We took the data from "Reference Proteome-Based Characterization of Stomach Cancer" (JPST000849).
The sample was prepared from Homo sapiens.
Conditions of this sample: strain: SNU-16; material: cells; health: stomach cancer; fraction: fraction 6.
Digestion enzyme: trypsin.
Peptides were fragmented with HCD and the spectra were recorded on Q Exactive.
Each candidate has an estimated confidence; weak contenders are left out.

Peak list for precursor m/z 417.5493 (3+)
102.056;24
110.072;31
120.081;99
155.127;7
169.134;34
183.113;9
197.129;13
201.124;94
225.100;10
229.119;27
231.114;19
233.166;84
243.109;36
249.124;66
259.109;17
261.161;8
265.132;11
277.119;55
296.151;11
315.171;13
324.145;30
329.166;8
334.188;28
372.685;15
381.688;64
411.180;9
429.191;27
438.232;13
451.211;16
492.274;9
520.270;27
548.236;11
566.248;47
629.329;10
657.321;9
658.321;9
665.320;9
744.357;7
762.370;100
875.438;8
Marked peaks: y2 at 243.109, y3 at 429.191, y4 at 566.248, y5 at 665.320, y6 at 762.370, y6^2+ at 381.688, y7^2+ at 438.232, b2 at 229.119, y2-H2O at 225.100, y3-H2O at 411.180, y4-H2O at 548.236, y6-H2O at 744.357, y6-H2O^2+ at 372.685, a2 at 201.124, int(PV-CO) at 169.134, int(PV) at 197.129, int(FL-CO) at 233.166, int(EF-CO) at 249.124, int(EF-H2O) at 259.109, int(FL) at 261.161, int(EF) at 277.119, int(HW-CO) at 296.151, int(HW) at 324.145, int(PVH) at 334.188, int(PVHW) at 520.270, imm. E at 102.056, imm. H at 110.072, imm. F at 120.081
Interpretation: VEFLPVHWHS
Confidence in the match: 0.99
Chemical formula: C61H83N15O14; Monoisotopic mass: 1249.6244 Da; Intensity explained: 89%; Protein: SEC23-interacting protein (SEC23IP, Q9Y6Y8); Protein positions: 495-504; Protein's organism: Homo sapiens; Termini: one end was not made by the enzyme